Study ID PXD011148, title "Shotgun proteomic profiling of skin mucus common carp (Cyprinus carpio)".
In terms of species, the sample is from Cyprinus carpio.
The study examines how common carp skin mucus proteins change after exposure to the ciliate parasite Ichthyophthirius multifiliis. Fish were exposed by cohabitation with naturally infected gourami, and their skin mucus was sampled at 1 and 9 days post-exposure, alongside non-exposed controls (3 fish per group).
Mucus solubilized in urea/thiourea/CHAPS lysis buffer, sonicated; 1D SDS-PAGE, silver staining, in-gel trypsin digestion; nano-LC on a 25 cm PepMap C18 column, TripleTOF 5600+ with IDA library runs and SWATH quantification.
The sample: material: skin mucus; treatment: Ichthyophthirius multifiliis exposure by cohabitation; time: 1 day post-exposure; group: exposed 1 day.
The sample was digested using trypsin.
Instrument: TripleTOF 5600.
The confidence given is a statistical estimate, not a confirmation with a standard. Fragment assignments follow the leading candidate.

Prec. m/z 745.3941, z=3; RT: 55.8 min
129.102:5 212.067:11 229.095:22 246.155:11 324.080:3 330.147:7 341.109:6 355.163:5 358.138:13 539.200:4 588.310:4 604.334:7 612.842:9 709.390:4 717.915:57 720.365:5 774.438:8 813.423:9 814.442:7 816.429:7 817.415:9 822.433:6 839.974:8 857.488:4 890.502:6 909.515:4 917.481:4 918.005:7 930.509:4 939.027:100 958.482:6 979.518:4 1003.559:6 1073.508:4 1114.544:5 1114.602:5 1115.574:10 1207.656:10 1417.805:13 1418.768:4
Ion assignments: 246.155 -> y2; 857.488 -> y8; 612.842 -> y11++; 717.915 -> y13++; 839.974 -> y15++; 890.502 -> y16++; 939.027 -> y17++; 1003.559 -> y18++; 229.095 -> b2; 358.138 -> b3; 930.509 -> b17++; 1207.656 -> y11-NH3; 604.334 -> y11-NH3++; 1417.805 -> y13-NH3; 709.390 -> y13-NH3++; 212.067 -> b2-NH3; 341.109 -> b3-NH3; 539.200 -> b5-NH3; 330.147 -> a3
Best hit: NNEPTMIPIPNRNVVIGEAR (fairly confident, 90%)
PTMs: none
Cleavages seen: 9 of 19
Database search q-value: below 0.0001
Observed mass: 2233.160 Da
Order not shown by the fragments: M6-I7, P8-I9, P10-R12, N13-G17, A19-R20